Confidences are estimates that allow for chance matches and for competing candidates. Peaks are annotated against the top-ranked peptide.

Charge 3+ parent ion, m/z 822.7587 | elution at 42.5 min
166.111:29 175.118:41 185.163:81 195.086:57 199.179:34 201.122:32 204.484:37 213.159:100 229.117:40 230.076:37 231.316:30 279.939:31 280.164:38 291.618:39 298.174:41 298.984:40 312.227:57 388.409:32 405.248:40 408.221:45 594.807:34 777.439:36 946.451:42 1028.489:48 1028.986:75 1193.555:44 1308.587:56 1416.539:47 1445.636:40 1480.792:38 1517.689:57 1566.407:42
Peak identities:
y1: 175.118
y9: 1193.555
y10: 1308.587
y11: 1445.636
y17^2: 1028.489
b2: 213.159
b3: 312.227
a2: 185.163
int PSL-H2O: 280.164
int PSL: 298.174
y17^2+i: 1028.986
Match: LVVVPSLLEAHDIIEM[Dioxidation]EEIER - 40%
Precursor neutral mass: 2465.254 Da

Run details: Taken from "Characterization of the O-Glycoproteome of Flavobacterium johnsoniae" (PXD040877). Sample origin: Flavobacterium johnsoniae UW101. Sample details: strain: UW101; material: soluble fraction; extract: SDS-PAGE gel bands, trypsin digest. enzyme=trypsin. Mass spectrometer: Orbitrap Fusion Lumos.